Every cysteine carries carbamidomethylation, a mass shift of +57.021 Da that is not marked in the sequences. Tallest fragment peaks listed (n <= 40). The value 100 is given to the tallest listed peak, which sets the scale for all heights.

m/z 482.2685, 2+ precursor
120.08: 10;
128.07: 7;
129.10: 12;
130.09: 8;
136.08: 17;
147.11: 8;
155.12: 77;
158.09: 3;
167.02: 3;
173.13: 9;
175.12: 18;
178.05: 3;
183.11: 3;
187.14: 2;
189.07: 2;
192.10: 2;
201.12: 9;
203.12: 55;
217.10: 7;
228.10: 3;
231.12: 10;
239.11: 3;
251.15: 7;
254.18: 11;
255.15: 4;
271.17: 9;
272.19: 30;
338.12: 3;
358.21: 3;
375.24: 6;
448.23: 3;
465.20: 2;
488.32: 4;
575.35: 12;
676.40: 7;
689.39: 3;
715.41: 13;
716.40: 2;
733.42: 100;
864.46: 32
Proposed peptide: VMGTSLTVR
ID confidence: 99%
Elemental formula: C40H74N12O13S
Precursor mass error: +0.6 ppm
Matched intensity: 54%
Backbone bonds with an ion: 6 of 8
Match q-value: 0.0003
Protein: Alpha-2-macroglobulin (A2M, P01023)
Location: 414-422
Taxon: Homo sapiens
Measured neutral mass: 962.522 Da
Fragment assignments: {"y7": 733.42, "a2": 203.12, "y8": 864.46, "y1": 175.12, "y7-H2O": 715.41, "y5": 575.35, "b2": 231.12, "int SL-CO": 173.13, "int SL": 201.12, "y6": 676.40, "y4": 488.32, "y3-NH3": 358.21, "int SL-H2O": 183.11, "y1-NH3": 158.09, "y7-NH3": 716.40, "int MG": 189.07}

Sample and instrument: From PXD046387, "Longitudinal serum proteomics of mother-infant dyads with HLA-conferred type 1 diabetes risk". Source organism: Homo sapiens. Proteins were digested with trypsin. Instrument used: Q Exactive HF. Fragmentation used: HCD.